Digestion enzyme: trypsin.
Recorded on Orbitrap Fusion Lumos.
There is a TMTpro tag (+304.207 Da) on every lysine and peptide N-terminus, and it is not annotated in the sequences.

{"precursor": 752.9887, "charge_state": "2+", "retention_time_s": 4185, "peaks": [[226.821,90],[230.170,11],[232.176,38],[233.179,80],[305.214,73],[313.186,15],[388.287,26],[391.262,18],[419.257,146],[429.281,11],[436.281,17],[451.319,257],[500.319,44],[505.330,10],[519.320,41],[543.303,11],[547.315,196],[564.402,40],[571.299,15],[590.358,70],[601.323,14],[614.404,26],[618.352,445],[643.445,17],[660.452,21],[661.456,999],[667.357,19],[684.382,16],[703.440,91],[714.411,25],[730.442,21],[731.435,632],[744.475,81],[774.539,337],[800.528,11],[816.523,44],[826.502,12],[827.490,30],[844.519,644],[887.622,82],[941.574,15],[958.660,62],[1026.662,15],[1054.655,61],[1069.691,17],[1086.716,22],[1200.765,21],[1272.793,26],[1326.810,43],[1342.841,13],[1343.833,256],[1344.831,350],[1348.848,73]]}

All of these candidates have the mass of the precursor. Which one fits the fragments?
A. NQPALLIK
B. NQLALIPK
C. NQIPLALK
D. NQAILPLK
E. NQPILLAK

The answer is D.

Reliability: secure, 99%
Identified fragments:
305.214 whole tag
313.186 internal-QAI
391.262 a1
419.257 b1
451.319 y1
519.320 a2
547.315 b2
564.402 y2
590.358 a3
601.323 b3-NH3
618.352 b3
643.445 y3-H2O
661.456 y3
703.440 a4
714.411 b4-NH3
731.435 b4
744.475 precursor-NH3++
774.539 y4
816.523 a5
826.502 b5-H2O
827.490 b5-NH3
844.519 b5
887.622 y5
941.574 b6
958.660 y6
1026.662 a7
1054.655 b7
1069.691 y7-NH3
1086.716 y7